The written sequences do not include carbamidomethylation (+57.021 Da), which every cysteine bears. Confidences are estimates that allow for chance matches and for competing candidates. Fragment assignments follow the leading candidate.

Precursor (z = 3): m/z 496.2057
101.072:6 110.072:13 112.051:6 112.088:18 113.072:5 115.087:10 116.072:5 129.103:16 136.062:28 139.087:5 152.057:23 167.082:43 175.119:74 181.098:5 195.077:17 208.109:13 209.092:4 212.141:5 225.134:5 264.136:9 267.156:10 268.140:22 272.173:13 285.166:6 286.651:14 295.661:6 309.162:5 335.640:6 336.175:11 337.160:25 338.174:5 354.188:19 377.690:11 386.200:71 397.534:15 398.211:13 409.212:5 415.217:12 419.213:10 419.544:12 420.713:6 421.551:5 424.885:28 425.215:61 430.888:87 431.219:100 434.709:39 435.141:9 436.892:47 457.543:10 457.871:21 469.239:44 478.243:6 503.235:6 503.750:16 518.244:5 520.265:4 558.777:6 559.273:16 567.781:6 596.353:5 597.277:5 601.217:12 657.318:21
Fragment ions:
ion	m/z
y1	175.119
y6(2+)	386.200
y8-H3PO4(2+)	469.239
b2-NH3	268.140
y5-NH3	657.318
b3-H3PO4	354.188
imm R-NH3	112.088
y4-H2O	559.273
y6-NH3(2+)	377.690
b2-H2O	267.156
b3-NH3	435.141
y7-H3PO4(2+)	420.713
a1	101.072
b2	285.166
internal PPRMD	597.277
Peptide: QRS[+79.9663]PS[+79.9663]PPRMDR
Confidence: 99%
Also possible: none close
PTMs: phosphorylation on S3 and phosphorylation on S5
Molecular formula: C53H93N21O23P2S
Explained intensity: 29%
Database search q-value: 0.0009
Observed mass: 1485.595 Da
Residues the ladder does not order: Q1-R2, S3-S5, P6-D10

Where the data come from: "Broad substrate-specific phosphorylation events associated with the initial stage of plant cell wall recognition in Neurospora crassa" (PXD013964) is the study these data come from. This one is from Neurospora crassa. enzyme=trypsin. Run on Q Exactive.